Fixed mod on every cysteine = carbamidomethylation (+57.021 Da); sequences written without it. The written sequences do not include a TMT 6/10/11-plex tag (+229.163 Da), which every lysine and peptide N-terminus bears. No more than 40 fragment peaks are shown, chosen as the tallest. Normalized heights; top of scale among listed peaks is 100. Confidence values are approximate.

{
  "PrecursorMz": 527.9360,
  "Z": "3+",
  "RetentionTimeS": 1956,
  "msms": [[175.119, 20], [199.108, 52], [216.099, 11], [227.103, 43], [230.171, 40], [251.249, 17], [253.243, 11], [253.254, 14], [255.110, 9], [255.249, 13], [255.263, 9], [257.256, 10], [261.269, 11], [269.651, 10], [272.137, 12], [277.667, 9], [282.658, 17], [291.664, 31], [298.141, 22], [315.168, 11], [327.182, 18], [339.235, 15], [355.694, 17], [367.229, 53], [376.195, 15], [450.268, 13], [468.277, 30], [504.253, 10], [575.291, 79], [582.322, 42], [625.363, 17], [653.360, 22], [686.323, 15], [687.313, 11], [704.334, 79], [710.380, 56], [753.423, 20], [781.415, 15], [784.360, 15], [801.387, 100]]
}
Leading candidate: HTNAGAPEAQSNR (0.99)
Mods: only the fixed ones | Mass error: +0.2 ppm | Intensity explained: 88% | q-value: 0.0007 | From protein: Vinculin (MGAL_10B058989, A0A8B6BJ49) | Protein positions: 216-228 | Protein's organism: Mytilus galloprovincialis | Precursor neutral mass: 1580.786 Da
Explained peaks:
  801.387 y7
  575.291 y5
  704.334 y6
  710.380 b5
  367.229 b1
  199.108 int(PE-CO)
  227.103 int(PE)
  582.322 b3
  230.171 tag ion
  291.664 b3^2
  468.277 b2
  653.360 b4
  298.141 int(APE)
  753.423 a6
  175.119 y1
  327.182 b4^2
  282.658 b3-H2O^2
  355.694 b5^2
  625.363 a4
  339.235 a1
  781.415 b6
  784.360 y7-NH3
  686.323 y6-H2O
  376.195 y3
  450.268 b2-H2O
  272.137 y2-NH3
  216.099 int(TN)
  687.313 y6-NH3
  504.253 y4

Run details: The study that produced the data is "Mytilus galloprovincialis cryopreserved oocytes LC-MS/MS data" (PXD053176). The biological source of the sample is Mytilus galloprovincialis. Sample conditions: material: oocytes; multiplexed conditions: seawater control, DMSO 1.5 M, ethylene glycol 1.5 M, each cryoprotectant with flash freezing or monitored slow freezing; fraction: 1. The proteins were cleaved with trypsin. Recorded on LTQ Orbitrap Elite.